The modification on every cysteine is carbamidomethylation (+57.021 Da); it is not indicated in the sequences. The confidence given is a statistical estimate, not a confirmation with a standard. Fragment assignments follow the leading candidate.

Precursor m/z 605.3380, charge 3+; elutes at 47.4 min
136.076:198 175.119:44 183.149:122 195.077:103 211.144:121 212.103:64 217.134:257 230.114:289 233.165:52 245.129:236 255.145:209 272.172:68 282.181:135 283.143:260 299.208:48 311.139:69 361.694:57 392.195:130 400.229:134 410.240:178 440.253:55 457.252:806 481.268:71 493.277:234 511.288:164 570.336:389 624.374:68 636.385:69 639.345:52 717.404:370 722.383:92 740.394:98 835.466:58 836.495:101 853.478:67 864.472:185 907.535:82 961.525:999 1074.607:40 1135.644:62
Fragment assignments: y1 +R 175.119; y2 +P 272.172; y4 +GA 400.229; y5 +G 457.252; y6 +L 570.336; y7 +F 717.404; y8 +F 864.472; y9 +P 961.525; y9^2 481.268; y10 +L 1074.607; b2 +TQ 230.114; b4 +PL 440.253; b5 +A 511.288; b6 +Q 639.345; b7 +T 740.394; b8 +L 853.478; y2-NH3 255.145; b2-H2O 212.103; b5-H2O 493.277; b7-H2O 722.383; b8-H2O 835.466; internal-PL-CO 183.149; internal-PL 211.144; internal-PF-CO 217.134; internal-PF 245.129; internal-PLA 282.181; internal-PFF 392.195; internal-QPLA 410.240; internal-PLAQTL 624.374
Likeliest peptide: TQPLAQTLPFFLGGAPR
Confidence in the match: 99%
Runners-up: none in contention
Chemical formula: C85H132N22O22
Mass error: +1.9 ppm
Share of listed intensity explained: 84%
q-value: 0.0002
From protein: Lens epithelial cell protein LEP503 (LENEP, Q9Y5L5)
Order not fixed by the main ion series: T1-Q2, P3-L4, G14-A15

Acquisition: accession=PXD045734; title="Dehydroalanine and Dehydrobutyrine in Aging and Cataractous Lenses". The sample comes from Homo sapiens. Protease for the digest: trypsin. Instrument = Q Exactive; fragmentation = HCD.